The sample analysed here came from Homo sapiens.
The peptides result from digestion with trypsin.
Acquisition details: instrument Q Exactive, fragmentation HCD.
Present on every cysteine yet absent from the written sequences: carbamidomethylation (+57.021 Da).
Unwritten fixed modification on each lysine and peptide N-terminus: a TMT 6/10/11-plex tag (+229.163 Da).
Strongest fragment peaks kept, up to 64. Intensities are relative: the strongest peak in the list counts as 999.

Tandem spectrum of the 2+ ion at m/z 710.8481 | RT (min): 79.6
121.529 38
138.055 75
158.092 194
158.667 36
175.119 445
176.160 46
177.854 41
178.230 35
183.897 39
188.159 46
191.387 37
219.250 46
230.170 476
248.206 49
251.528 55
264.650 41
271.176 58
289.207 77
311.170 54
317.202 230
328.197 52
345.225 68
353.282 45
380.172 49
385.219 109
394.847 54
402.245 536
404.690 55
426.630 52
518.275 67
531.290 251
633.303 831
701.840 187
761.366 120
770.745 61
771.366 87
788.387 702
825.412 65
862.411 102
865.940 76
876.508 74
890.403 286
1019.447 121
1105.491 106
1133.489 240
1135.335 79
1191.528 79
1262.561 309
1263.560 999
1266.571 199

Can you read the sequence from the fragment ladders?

At charge 2+, a precursor m/z of 710.8481 gives a neutral mass of 1419.682 Da.

y ladder from the C-terminus, baseline water + proton = 19.018:
y1 175.119: +156.101 = R
y3 345.225: +170.106 = possibly A + V, or G + L/I (order not shown)
y4 402.245: +57.020 = G
y5 531.290: +129.045 = E
y7 788.387: +257.097 = possibly A + W, or C(+57.02) + P, or E + Q (order not shown)
From: last y ion; to: whole peptide (MH+); difference: 632.30 = a gap (residues unknown)

b series from the N-terminal end, starting value H+ (1.007):
b1 317.202: +316.195 = S with the terminal +229.16
b ion 518.275: +201.073 = possibly N + S (order not shown)
b ion 633.303: +115.028 = D
b ion 761.366: +128.063 = Q
b ion 890.403: +129.037 = E
b ion 1019.447: +129.044 = E
b ion 1133.489: +114.042 = perhaps N, or G + G
Between the last b ion and the whole peptide (MH+ - H2O): 269.19 = possibly L/I + R (order not shown)

Joining the ladders at b 1133.489 and y 345.225: 57.02 = G
Joining the ladders at b 1133.489 and y 175.119: 113.09 = L/I

So far the sequence reads S<gap 201.073>DQEEGGLR, with masses in place of the unread parts. Mass does not tell L from I, so L stands for either.

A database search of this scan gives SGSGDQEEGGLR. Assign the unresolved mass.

201.073 Da is GSG, whose residues add up to 201.075.
Whole peptide: calculated 1419.679 Da, measured 1419.682.

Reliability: 99%
Peak assignments:
158.092  y1-NH3
175.119  y1
230.170  whole tag
271.176  y2-NH3
289.207  a1
317.202  b1
328.197  y3-NH3
345.225  y3
385.219  y4-NH3
402.245  y4
518.275  b4
531.290  y5
633.303  b5
701.840  precursor-H2O²⁺
761.366  b6
771.366  y7-NH3
788.387  y7
862.411  a7
890.403  b7
1019.447  b8
1105.491  a10
1133.489  b10